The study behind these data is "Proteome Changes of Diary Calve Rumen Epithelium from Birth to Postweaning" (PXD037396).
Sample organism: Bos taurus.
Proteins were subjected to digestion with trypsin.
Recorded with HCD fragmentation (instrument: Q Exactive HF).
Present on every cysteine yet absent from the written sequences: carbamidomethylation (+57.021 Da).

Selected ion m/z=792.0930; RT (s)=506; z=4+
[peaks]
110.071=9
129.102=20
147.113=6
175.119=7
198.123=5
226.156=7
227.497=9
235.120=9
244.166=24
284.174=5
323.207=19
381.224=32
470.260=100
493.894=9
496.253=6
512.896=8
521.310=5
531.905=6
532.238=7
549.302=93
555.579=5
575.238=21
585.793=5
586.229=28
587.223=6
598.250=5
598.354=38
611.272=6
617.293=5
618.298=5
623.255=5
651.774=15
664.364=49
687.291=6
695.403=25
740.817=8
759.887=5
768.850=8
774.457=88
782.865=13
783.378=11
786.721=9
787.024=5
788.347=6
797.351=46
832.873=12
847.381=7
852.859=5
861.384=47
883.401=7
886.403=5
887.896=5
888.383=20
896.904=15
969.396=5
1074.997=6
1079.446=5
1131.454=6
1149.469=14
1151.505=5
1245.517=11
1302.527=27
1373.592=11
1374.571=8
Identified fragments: 147.113 y1; 284.174 y2; 381.224 y3; 496.253 y4; 611.272 y5; 888.383 y7; 1131.454 y10; 1245.517 y12; 623.255 y12(2+); 1302.527 y13; 651.774 y13(2+); 1373.592 y14; 687.291 y14(2+); 493.894 b17(3+); 768.850 b18(2+); 512.896 b18(3+); 797.351 b19(2+); 531.905 b19(3+); 832.873 b20(2+); 555.579 b20(3+); 861.384 b21(2+); 896.904 b22(2+); 129.102 y1-H2O; 586.229 y11-NH3(2+); 532.238 b10-NH3(2+); 617.293 b13-H2O(2+); 788.347 b19-H2O(2+); 852.859 b21-NH3(2+); 887.896 b22-H2O(2+); 110.071 Imm-H
Peptide matches: {"LKTDNAGDQHGGGGGGGGGAGAAGGGGGENYDDPHK": "90%"}
PTMs: none; Molecular formula: C126H189N45O52; Bond coverage: 15 of 35; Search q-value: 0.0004; Protein match: Heteroous nuclear ribonucleoprotein L (HNRNPL, A0AAA9T365); Protein positions: 61-96; Protein's organism: Bos taurus; Neutral mass: 3164.343 Da; Order not fixed by the main ion series: L1-G17, G27-E29, N30-Y31